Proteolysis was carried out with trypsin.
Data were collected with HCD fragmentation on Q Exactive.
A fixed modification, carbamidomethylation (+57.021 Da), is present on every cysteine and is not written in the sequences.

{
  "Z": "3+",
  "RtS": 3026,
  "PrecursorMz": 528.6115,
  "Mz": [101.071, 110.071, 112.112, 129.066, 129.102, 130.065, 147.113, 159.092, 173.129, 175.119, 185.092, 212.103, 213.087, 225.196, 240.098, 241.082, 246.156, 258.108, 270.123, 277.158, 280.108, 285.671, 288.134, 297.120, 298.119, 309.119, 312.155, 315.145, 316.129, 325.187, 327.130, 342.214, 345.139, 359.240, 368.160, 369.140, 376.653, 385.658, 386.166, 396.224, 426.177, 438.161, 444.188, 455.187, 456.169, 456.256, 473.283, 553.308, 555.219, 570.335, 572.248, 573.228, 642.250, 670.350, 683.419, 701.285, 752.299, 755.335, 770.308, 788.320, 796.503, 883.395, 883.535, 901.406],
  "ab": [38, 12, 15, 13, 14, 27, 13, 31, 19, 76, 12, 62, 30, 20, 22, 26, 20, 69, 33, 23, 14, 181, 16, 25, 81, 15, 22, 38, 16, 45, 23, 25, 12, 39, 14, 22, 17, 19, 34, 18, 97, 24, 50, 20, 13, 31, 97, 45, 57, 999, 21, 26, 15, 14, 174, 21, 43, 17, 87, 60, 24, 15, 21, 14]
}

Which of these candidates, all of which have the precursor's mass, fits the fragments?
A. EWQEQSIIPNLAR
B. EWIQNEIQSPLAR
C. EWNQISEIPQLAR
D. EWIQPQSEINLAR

Option A, EWQEQSIIPNLAR. The b and y ion matches total 16 for A, 4 for B, 4 for C and 5 for D.

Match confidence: very high
Identified fragments: 101.07: immonium Q; 159.09: immonium W; 175.12: y(1); 212.10: int. PN; 240.10: int. QE-H2O; 246.16: y(2); 258.11: int. QE; 277.16: y(5)-NH3++; 285.67: y(5)++; 288.13: a(2); 298.12: b(2)-H2O; 315.15: int. WQ; 316.13: b(2); 325.19: int. IPN; 327.13: int. EQS-H2O; 342.21: y(6)++; 345.14: int. EQS; 359.24: y(3); 386.17: int. QEQ; 396.22: int. PNLA; 426.18: b(3)-H2O; 444.19: b(3); 456.26: y(4)-NH3; 473.28: y(4); 553.31: y(5)-NH3; 555.22: b(4)-H2O; 570.34: y(5); 572.25: int. WQEQ; 573.23: b(4); 683.42: y(6); 701.29: b(5); 770.31: b(6)-H2O; 788.32: b(6); 796.50: y(7); 883.40: b(7)-H2O; 883.54: y(8); 901.41: b(7)